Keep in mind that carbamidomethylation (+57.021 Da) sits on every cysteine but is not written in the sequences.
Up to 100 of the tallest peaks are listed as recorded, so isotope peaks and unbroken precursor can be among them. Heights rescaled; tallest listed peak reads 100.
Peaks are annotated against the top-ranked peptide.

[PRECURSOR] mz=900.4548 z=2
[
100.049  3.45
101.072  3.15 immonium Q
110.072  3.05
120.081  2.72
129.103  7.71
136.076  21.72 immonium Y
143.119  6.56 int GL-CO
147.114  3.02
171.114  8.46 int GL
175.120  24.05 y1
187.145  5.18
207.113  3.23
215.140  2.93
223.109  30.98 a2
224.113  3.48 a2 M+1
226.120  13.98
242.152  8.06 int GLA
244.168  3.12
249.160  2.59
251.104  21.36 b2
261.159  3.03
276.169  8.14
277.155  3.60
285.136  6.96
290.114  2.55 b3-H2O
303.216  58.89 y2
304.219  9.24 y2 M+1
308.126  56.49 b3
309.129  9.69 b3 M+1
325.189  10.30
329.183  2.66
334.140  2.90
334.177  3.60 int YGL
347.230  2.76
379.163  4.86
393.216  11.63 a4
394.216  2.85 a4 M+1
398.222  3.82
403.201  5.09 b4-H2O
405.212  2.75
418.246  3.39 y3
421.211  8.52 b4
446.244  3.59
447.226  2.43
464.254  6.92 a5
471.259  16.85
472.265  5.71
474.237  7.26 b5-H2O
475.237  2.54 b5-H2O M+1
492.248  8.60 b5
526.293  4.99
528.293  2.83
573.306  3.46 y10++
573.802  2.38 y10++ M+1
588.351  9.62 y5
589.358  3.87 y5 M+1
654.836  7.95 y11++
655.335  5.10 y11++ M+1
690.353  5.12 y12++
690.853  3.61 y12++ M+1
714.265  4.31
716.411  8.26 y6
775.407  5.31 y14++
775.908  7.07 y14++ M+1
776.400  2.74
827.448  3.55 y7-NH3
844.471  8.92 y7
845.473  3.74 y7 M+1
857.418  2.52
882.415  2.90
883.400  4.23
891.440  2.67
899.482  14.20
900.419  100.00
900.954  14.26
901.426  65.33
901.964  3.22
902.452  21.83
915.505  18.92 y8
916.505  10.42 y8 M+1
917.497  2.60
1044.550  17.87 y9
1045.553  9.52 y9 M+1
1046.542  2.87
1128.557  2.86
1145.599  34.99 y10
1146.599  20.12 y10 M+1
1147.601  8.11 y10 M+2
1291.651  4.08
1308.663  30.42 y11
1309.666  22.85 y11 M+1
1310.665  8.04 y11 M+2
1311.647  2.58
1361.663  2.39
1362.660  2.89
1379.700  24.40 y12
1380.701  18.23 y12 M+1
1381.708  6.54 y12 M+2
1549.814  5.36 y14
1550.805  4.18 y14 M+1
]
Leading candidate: SYGLAYTEAQQGLDKR [very strong]
Modifications: none; Chemical formula: C78H122N22O27; Monoisotopic mass: 1798.8850 Da; Share of listed intensity explained: 62%; Bond coverage: 13 of 15; From protein: Phospholipid-transporting ATPase (DNF1, A0A1D8PJN3); Observed mass: 1798.895 Da

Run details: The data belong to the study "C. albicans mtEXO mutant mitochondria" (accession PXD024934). Sample: Candida albicans. Conditions of this sample: material: isolated mitochondria; extract: FASP trypsin digest. Proteins were proteolysed with trypsin. MS instrument: LTQ Orbitrap Elite | fragmentation: HCD.